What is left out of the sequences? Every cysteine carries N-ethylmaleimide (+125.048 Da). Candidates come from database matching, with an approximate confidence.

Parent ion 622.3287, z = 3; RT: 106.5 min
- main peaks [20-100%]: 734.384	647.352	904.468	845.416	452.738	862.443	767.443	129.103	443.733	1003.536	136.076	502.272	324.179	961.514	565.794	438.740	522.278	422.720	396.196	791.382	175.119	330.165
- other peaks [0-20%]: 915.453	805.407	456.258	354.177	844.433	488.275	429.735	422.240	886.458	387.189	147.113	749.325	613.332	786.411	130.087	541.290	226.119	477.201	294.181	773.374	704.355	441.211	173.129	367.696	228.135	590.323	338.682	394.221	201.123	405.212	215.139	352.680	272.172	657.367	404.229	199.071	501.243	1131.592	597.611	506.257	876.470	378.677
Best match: KAGHFYSLVQSPQQFK (prob. 0.99)
PTMs: none
Monoisotopic mass: 1863.9632 Da
Precursor error: +0.6 ppm
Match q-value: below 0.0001
Protein: Aspartyl-tRNA synthetase, mitochondrial, isoform D (AspRS-m, M9PDL2)
Residues: 644-659
Organism: Drosophila melanogaster
Precursor neutral mass: 1863.964 Da
Residues the ladder does not order: K1-H4, P12-Q13
Labelled peaks: 129.103 (y1-18), 130.087 (y1-17), 136.076 (immonium Y), 147.113 (y1), 173.129 (internal-SL-28), 201.123 (internal-SL), 226.119 (internal-PQ), 228.135 (internal-VQ), 294.181 (y2), 324.179 (y5^2), 352.680 (b6^2), 354.177 (internal-PQQ), 367.696 (y6^2), 387.189 (b7-18^2), 394.221 (b4), 396.196 (b7^2), 404.229 (y3-18), 405.212 (y3-17), 422.240 (y3), 422.720 (y7-18^2), 441.211 (internal-QSPQ), 443.733 (b8-18^2), 452.738 (b8^2), 501.243 (internal-PQQF), 502.272 (b9^2), 541.290 (b5), 647.352 (y5), 704.355 (b6), 734.384 (y6), 773.374 (b7-18), 791.382 (b7), 844.433 (y7-18), 845.416 (y7-17), 862.443 (y7), 876.470 (a8), 886.458 (b8-18), 904.468 (b8), 961.514 (y8), 1003.536 (b9), 1131.592 (b10)

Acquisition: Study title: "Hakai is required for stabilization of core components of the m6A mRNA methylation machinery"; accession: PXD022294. Biological source: Drosophila melanogaster. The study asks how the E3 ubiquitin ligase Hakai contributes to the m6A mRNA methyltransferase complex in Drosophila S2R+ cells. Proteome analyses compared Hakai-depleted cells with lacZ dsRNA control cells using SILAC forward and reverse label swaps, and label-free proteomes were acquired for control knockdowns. Sample details: strain: S2R+; material: cells; genotype: control knockdown (lacZ dsRNA). enzyme=trypsin. The fragmentation method was HCD, and the measurements were made on Q Exactive Plus.